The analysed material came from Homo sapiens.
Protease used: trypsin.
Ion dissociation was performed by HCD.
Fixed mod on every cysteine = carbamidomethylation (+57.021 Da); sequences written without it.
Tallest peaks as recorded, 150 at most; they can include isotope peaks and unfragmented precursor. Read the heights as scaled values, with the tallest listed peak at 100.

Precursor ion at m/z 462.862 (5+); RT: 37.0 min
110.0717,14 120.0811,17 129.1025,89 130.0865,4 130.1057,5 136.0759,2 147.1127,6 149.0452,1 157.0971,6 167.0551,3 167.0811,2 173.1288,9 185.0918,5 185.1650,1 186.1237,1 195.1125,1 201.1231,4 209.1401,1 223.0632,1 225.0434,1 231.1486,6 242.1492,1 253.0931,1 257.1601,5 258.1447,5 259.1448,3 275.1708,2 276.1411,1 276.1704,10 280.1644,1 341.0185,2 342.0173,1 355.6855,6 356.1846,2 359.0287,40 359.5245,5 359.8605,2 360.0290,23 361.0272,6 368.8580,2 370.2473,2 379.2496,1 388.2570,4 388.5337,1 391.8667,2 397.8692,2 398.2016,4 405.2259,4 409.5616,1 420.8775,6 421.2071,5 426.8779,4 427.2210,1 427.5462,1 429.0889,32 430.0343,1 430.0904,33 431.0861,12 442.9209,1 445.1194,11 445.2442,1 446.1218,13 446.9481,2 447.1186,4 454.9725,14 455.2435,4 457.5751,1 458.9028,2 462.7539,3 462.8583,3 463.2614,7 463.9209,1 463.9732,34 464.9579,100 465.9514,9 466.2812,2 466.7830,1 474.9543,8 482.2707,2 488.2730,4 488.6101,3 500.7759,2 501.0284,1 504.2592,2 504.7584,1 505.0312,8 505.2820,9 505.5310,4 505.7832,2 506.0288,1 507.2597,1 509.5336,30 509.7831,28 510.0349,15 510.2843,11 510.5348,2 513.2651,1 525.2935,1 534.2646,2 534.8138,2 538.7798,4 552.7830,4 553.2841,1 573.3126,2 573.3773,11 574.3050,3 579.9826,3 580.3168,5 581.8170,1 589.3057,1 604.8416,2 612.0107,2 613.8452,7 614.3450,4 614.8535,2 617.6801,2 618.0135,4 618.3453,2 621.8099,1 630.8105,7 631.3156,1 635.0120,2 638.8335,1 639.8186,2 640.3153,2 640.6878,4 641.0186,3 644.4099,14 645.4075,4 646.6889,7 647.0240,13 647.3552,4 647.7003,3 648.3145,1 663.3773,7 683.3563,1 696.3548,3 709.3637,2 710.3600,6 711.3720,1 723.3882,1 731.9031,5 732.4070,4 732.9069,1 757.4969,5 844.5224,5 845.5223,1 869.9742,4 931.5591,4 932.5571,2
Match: FKPSLFQHVGTHSSLAGKIQK - firm
Modifications: none
Monoisotopic mass: 2309.2644 Da
Share of listed intensity explained: 31%
Protein's organism: Homo sapiens
Measured neutral mass: 2309.274 Da
Order not fixed by the main ion series: F1-K2, L5-Q7, G10-T11, G17-K18
Ion assignments: {"129.1025": "y1-H2O", "120.0811": "immonium F", "644.4099": "y6", "110.0717": "immonium H", "647.0240": "y18+++ isotope", "573.3773": "y5", "276.1704": "b2", "646.6889": "y18+++", "613.8452": "y12++", "663.3773": "y13++", "147.1127": "y1", "757.4969": "y7", "731.9031": "y14++", "130.1057": "y1-H2O isotope", "258.1447": "y2-NH3", "580.3168": "b16+++ isotope", "844.5224": "y8", "257.1601": "y2-H2O", "130.0865": "y1-NH3", "732.4070": "y14++ isotope", "645.4075": "y6 isotope", "488.2730": "y14+++", "388.2570": "y3", "614.3450": "y12++ isotope", "931.5591": "y9", "647.3552": "y18+++ 2nd isotope", "579.9826": "b16+++", "259.1448": "b2-NH3", "488.6101": "y14+++ isotope", "462.8583": "precursor^5", "275.1708": "y2", "617.6801": "y17+++", "932.5571": "y9 isotope", "534.8138": "y10++", "604.8416": "y12-H2O++", "370.2473": "y3-H2O", "732.9069": "y14++ 2nd isotope", "845.5223": "y8 isotope", "379.2496": "y7++", "409.5616": "y12+++", "723.3882": "y14-NH3++"}